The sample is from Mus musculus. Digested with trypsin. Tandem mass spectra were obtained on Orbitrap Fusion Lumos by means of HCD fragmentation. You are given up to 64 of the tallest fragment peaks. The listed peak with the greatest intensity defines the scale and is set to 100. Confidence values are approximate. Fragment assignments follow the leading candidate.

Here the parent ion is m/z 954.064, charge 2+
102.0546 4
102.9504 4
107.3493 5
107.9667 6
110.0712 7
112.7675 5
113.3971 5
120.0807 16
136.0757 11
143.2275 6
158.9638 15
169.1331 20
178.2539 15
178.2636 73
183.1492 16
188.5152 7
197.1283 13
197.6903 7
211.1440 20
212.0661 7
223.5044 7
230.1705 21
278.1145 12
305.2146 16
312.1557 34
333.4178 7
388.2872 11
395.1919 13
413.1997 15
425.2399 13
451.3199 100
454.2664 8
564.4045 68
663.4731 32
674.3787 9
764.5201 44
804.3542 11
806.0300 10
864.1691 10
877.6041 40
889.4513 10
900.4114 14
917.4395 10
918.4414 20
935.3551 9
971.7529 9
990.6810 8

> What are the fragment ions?
  136.0757 imm. Y
  169.1331 int. PV-CO
  183.1492 a2+
  197.1283 int. PV
  211.1440 b2+
  278.1145 int. YN
  305.2146 cleaved tag
  312.1557 int. PVD
  413.1997 int. PVDT
  425.2399 b4+
  451.3199 y1+
  564.4045 y2+
  663.4731 y3+
  764.5201 y4+
  877.6041 y5+
  900.4114 b8-NH3+
  917.4395 b8+
  990.6810 y6+

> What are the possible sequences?
IPVDTYNNILTVLK(+304.21) (99%)

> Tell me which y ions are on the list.
y1, y2, y3, y4, y5 and y6.

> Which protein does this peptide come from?
Vacuolar protein sorting-associated protein 35 (Vps35, Q9EQH3), residues 404 to 417.